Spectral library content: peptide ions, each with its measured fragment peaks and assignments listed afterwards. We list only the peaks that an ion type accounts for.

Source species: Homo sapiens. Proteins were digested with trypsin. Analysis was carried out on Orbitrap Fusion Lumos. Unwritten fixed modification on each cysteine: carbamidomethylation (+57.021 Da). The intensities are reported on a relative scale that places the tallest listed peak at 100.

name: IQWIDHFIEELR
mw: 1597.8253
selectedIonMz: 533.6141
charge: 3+
mzs: [159.092, 175.119, 288.203, 659.371, 679.350, 734.863, 806.434, 943.504, 1058.525, 1171.599]
intensities: [16, 35, 100, 32, 41, 27, 48, 29, 25, 24]
ann: ["imm. W", "y1", "y2", "y5", "y10++", "y11-NH3++", "y6", "y7", "y8", "y9"]
Match probability: 0.99

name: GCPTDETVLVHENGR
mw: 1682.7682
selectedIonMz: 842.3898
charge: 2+
mzs: [171.113, 175.118, 190.065, 199.108, 218.059, 232.141, 296.125, 314.134, 346.183, 443.177, 475.225, 544.224, 568.302, 612.285, 634.818, 635.318, 643.292, 685.339, 711.354, 724.857, 725.357, 733.865, 824.440, 833.376, 923.503, 1024.549, 1153.593, 1268.618, 1369.665, 1449.707, 1466.719]
intensities: [10, 5, 4, 7, 23, 4, 4, 20, 13, 21, 19, 6, 10, 76, 4, 4, 9, 5, 44, 7, 13, 75, 100, 5, 39, 36, 28, 27, 17, 6, 52]
ann: ["internal PT-CO", "y1", "a2", "internal PT", "b2", "y2", "internal PTD-H2O", "internal PTD", "y3", "internal PTDE", "y4", "internal PTDET", "y10-H2O++", "y5", "y11++", "y11++ iso1", "internal PTDETV", "y12++", "y6", "y13-H2O++", "y13-NH3++", "y13++", "y7", "p-H2O++", "y8", "y9", "y10", "y11", "y12", "y13-NH3", "y13"]
Match probability: 0.99

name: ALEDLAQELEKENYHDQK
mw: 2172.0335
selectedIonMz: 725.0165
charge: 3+
mzs: [157.133, 185.127, 258.144, 275.171, 358.160, 390.197, 429.203, 527.255, 772.358, 772.859, 804.354, 807.880, 816.385, 816.885, 872.925, 873.425, 921.921, 930.443, 930.939, 985.960, 986.453, 994.957, 1190.536, 1303.619, 1432.676]
intensities: [100, 32, 19, 16, 14, 10, 17, 13, 9, 10, 11, 9, 31, 37, 16, 21, 11, 17, 31, 16, 23, 46, 14, 11, 11]
ann: ["a2", "b2", "y2-NH3", "y2", "internal LED", "y3", "b4", "y4", "y12-NH3++", "y12-NH3++ iso1", "y6", "y13-NH3++", "y13++", "y13++ iso1", "y14++", "y14++ iso1", "y15-NH3++", "y15++", "y15++ iso1", "y16-H2O++", "y16-NH3++", "y16++", "y9", "y10", "y11"]
Match probability: 0.99